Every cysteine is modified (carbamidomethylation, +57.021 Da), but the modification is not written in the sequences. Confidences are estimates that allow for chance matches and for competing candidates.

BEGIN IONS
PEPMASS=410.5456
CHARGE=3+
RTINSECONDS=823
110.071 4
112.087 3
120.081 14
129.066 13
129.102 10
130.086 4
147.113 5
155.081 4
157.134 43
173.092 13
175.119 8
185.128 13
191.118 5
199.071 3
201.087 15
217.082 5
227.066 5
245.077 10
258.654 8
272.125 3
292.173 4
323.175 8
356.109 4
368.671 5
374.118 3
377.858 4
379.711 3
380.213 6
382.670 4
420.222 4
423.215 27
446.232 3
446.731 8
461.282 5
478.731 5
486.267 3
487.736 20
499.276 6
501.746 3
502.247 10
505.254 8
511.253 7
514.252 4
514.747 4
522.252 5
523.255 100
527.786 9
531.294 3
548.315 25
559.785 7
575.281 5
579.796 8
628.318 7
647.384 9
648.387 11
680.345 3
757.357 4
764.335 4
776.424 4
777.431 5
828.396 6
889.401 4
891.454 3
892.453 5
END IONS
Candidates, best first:
1. ALAEAEEGQRR - near certain
Calculated monoisotopic mass: 1228.6160 Da
Backbone bonds with an ion: 7 of 10
Precursor neutral mass: 1228.615 Da
Residues whose order the peaks leave open: A5-E6, G8-R10
Explained peaks: y1+ = 175.119, y4++ = 258.654, y5++ = 323.175, y7++ = 423.215, y8++ = 487.736, y9++ = 523.255, y10++ = 579.796, b2+ = 185.128, y4-NH3+ = 499.276, y5-NH3+ = 628.318, y6-NH3+ = 757.357, y7-NH3+ = 828.396, y8-H2O++ = 478.731, y9-H2O++ = 514.252, y9-NH3++ = 514.747, a2+ = 157.134, AE-CO internal = 173.092, AE internal = 201.087, AEA internal = 272.125, R-NH3 immonium = 112.087

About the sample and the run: The sample: run type: standard. Precursors were fragmented using HCD. The peptides are synthetic standards.